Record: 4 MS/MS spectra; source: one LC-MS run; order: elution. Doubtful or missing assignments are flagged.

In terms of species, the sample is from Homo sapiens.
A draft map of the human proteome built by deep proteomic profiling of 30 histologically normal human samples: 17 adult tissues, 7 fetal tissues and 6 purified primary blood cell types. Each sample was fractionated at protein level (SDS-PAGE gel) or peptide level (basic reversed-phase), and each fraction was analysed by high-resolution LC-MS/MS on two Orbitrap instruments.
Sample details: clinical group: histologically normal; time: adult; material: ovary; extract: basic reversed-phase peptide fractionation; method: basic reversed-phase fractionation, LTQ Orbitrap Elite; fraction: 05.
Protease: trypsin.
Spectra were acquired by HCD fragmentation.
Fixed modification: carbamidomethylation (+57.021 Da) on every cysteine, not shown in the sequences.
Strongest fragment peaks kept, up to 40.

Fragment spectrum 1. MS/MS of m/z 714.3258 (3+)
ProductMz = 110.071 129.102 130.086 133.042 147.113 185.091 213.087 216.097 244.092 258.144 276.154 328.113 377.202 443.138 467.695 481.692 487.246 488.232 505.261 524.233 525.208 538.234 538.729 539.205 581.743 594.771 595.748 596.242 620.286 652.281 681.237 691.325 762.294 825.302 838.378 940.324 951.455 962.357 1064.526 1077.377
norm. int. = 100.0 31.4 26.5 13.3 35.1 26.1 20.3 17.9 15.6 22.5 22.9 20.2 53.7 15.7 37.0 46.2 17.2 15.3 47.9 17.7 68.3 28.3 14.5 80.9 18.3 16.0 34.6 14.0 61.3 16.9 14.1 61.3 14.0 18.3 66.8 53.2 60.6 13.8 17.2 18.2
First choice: DPDDHTVCHLLFAN[+0.9840]QTEK
Estimated confidence: 95%
Fragment assignments: immonium H = 110.07, b9++ = 539.21, y6+ = 691.33, y5+ = 620.29, y3+ = 377.20, y4+ = 505.26, y1+ = 147.11, b10++ = 595.75, y1-H2O+ = 129.10, y1-NH3+ = 130.09, a2+ = 185.09, y2+ = 276.15, y2-H2O+ = 258.14, b2+ = 213.09, b3+ = 328.11, int(N[+0.9840]Q-CO) = 216.10, y4-H2O+ = 487.25, b11++ = 652.28, b4+ = 443.14, int(N[+0.9840]Q) = 244.09, y4-NH3+ = 488.23, immonium C(cam) = 133.04

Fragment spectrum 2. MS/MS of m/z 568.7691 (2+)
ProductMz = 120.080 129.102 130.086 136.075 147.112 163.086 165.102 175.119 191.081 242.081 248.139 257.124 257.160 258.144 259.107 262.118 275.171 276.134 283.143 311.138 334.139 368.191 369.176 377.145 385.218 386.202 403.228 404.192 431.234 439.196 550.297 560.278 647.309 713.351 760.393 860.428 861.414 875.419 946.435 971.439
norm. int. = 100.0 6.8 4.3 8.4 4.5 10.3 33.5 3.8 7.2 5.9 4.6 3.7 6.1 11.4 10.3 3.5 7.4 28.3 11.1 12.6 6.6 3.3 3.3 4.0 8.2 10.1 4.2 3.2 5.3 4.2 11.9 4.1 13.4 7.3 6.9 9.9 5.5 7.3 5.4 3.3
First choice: FQFYFQQK at M+1
Estimated confidence: 90%
Fragment assignments: immonium F = 120.08, b2+ = 276.13, int(FY) = 311.14, y4+ = 550.30, y2-NH3+ = 258.14, int(FY-CO) = 283.14, b2-NH3+ = 259.11, y3-NH3+ = 386.20, y6+ = 860.43, immonium Y = 136.08, y3-H2O+ = 385.22, y2+ = 275.17, y1-H2O+ = 129.10, y2-H2O+ = 257.16, a2+ = 248.14, y1+ = 147.11, y1-NH3+ = 130.09, int(QFY) = 439.20, y3+ = 403.23, int(QQ) = 257.12, b7-H2O+ = 971.44, int(FQQ) = 404.19

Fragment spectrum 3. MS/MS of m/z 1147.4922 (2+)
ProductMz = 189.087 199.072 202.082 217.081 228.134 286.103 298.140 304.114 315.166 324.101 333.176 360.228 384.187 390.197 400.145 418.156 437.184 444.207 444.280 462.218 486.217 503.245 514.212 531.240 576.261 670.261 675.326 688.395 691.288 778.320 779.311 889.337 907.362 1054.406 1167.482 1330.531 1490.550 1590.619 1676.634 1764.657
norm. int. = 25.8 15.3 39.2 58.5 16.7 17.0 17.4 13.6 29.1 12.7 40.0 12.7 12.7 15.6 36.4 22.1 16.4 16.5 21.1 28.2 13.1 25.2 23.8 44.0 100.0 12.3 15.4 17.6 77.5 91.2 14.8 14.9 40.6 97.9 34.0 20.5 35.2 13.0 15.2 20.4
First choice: SESNLSSVCYIFESN[+0.9840]NEGEK
Estimated confidence: 95%
Fragment assignments: y5+ = 576.26, y7+ = 778.32, y6+ = 691.29, b2+ = 217.08, b5+ = 531.24, y8+ = 907.36, y3+ = 333.18, int(SN) = 202.08, b4-H2O+ = 400.15, y3-H2O+ = 315.17, y4+ = 462.22, a2+ = 189.09, a5+ = 503.25, b5-NH3+ = 514.21, b4+ = 418.16, b3-H2O+ = 286.10, int(NL) = 228.13, y4-H2O+ = 444.21, int(CYI) = 437.18, b2-H2O+ = 199.07, b3+ = 304.11, int(CY) = 324.10

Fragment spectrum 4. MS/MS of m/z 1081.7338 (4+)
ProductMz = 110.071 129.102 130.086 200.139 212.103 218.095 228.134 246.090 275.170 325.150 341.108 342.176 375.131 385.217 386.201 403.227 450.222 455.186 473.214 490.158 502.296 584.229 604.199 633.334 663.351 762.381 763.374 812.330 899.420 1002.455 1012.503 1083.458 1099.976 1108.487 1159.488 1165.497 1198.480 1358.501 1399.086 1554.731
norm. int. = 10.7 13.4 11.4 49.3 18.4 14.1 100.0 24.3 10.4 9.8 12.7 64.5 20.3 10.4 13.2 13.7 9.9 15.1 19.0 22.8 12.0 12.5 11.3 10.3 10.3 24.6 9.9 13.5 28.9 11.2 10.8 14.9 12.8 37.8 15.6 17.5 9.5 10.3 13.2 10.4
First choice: NLNMENDPNNEEIDEVTHPN[+0.9840]GNYDTELQALHEMVQQK
Estimated confidence: 35%
Could also be: NLNMENDPNNEEIDEVTHPNGNYDTELQ[+0.9840]ALHEMVQQK (10%); NLNMEN[+0.9840]DPNNEEIDEVTHPNGNYDTELQALHEMVQQK (10%); NLNMENDPN[+0.9840]NEEIDEVTHPNGNYDTELQALHEMVQQK (10%)
Localization is not certain.
Fragment assignments (first sequence): b2+ = 228.13, b3+ = 342.18, a2+ = 200.14, y6+ = 762.38, int(NM) = 246.09, int(MEND) = 490.16, int(NME) = 375.13, b4+ = 473.21, int(PN) = 212.10, int(PNNE) = 455.19, int(NM-CO) = 218.10, y3+ = 403.23, y1-H2O+ = 129.10, y3-NH3+ = 386.20, int(PNNEE) = 584.23, y4+ = 502.30, y1-NH3+ = 130.09, immonium H = 110.07, y2+ = 275.17, y3-H2O+ = 385.22, y5+ = 633.33, y7++ = 450.22, b3-NH3+ = 325.15